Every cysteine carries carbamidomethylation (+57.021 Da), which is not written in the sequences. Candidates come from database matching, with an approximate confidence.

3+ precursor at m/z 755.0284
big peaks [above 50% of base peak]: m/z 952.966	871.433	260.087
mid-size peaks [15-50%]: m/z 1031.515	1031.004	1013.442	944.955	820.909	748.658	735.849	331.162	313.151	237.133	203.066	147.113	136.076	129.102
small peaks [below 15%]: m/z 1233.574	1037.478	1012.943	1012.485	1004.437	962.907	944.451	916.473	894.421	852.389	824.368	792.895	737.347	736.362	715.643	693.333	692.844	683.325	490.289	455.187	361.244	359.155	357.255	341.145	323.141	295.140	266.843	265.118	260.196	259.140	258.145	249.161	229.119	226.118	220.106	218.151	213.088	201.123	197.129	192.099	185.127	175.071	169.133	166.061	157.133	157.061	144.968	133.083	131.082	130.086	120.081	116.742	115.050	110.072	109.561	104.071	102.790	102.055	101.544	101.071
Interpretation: SDGVYTGLSTRNQ[Deamidated]ETYETLK
Est. probability: 0.75
Runners-up: SDGVYTGLSTRN[Deamidated]QETYETLK 0.20
Source protein: High affinity immunoglobulin epsilon receptor subunit gamma (FCER1G, P30273) | Protein's organism: Homo sapiens | Precursor neutral mass: 2262.063 Da
Fragment annotation (best match):
102.055  imm. E
129.102  y1-18
130.086  y1-17
136.076  imm. Y
147.113  y1
175.071  a2
201.123  internal LS
203.066  b2
237.133  y4-17^2+
258.145  internal GLS
260.087  b3
260.196  y2
265.118  internal YT
331.162  a4
341.145  b4-18
359.155  b4
361.244  y3
490.289  y4
820.909  y14^2+
871.433  y15^2+
944.451  y16-17^2+
944.955  y16-17^2+ isotope
952.966  y16^2+
1012.485  y8
1031.004  y18^2+
1031.515  y18^2+ isotope
1233.574  b12-18

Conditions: The sample material stems from Homo sapiens. Conditions of this sample: method: Q Exactive, LC-MS/MS. The proteins underwent trypsin digestion. Note that fragmentation was by HCD.